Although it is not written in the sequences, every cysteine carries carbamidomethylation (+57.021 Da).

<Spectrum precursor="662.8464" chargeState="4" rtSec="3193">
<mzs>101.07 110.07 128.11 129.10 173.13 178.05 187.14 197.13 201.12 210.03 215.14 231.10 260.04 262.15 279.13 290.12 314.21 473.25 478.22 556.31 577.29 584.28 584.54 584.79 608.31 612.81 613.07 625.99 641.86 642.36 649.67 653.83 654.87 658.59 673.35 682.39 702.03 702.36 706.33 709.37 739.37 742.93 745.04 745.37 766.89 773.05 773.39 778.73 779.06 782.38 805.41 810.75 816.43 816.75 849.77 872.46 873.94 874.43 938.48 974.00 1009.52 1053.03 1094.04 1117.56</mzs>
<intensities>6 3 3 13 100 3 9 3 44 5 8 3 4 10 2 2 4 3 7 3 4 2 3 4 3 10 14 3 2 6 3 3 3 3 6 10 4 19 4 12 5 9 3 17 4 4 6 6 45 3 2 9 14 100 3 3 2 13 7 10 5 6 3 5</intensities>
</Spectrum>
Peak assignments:
| m/z | ion |
|---|---|
| 262.15 | y2 +SR |
| 478.22 | y4 +SE |
| 577.29 | y5 +V |
| 706.33 | y6 +E |
| 709.37 | y13^2 |
| 473.25 | y13^3 |
| 766.89 | y14^2 +D |
| 874.43 | y16^2 +NT |
| 938.48 | y17^2 +K |
| 625.99 | y17^3 |
| 974.00 | y18^2 +A |
| 649.67 | y18^3 |
| 1009.52 | y19^2 +A |
| 673.35 | y19^3 |
| 1053.03 | y20^2 +S |
| 1117.56 | y21^2 +E |
| 745.37 | y21^3 |
| 779.06 | y22^3 +T |
| 584.54 | y22^4 |
| 816.75 | y23^3 +L |
| 612.81 | y23^4 |
| 849.77 | y24^3 +V |
| 201.12 | b2 +TV |
| 314.21 | b3 +L |
| 173.13 | a2 |
| 658.59 | precursor-17^4 |
| 187.14 | int. LT-28 |
| 197.13 | int. LT-18 |
| 215.14 | int. LT |
| 231.10 | int. TE |
| 584.79 | y22^4 M+1 |
| 613.07 | y23^4 M+1 |
Proposed peptide: TVLTESAAKNTDAVRAAKDEVSESR [probable, 90%]
Modifications: none
Chemical formula: C108H186N34O43
Theoretical neutral mass: 2647.3413 Da
Matched intensity: 74%
Protein match: Neurofilament light polypeptide (NEFL, P07196)
Cleavage: one end was not made by the enzyme
Residues whose order the peaks leave open: N10-T11, A13-D19, S22-E23, S24-R25

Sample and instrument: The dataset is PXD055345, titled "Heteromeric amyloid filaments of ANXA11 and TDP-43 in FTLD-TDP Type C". The material is from Homo sapiens. Experimental condition: material: prefrontal cortex, sarkosyl-insoluble filament extract; clinical group: FTLD-TDP type C; extract: sarkosyl-insoluble, chymotrypsin digest; fraction: 3. Protease for the digest: chymotrypsin. Spectra were recorded on Q Exactive Plus using HCD fragmentation.